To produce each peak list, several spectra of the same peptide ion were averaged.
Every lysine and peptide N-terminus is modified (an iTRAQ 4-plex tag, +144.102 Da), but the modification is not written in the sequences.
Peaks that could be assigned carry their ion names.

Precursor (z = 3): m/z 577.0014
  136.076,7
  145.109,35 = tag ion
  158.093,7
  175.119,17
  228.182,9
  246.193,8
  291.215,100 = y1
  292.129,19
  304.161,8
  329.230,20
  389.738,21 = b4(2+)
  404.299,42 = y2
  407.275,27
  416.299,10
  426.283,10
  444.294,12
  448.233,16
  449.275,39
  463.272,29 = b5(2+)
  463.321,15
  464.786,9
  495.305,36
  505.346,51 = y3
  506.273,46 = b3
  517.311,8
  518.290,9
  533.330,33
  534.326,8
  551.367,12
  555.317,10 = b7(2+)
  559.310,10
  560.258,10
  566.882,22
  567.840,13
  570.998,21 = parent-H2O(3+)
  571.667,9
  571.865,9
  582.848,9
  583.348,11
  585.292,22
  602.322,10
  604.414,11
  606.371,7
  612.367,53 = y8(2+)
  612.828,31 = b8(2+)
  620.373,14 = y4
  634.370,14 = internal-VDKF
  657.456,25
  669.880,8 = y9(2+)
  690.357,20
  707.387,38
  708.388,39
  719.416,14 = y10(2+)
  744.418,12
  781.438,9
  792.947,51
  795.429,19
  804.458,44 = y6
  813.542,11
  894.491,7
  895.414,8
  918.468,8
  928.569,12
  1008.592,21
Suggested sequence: FVDKFPSDTIK
Match confidence: firm
PTMs: only the fixed ones
Order taken from the database: P6-S7

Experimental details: This sample is of Plasmodium falciparum origin. Fragmentation | HCD.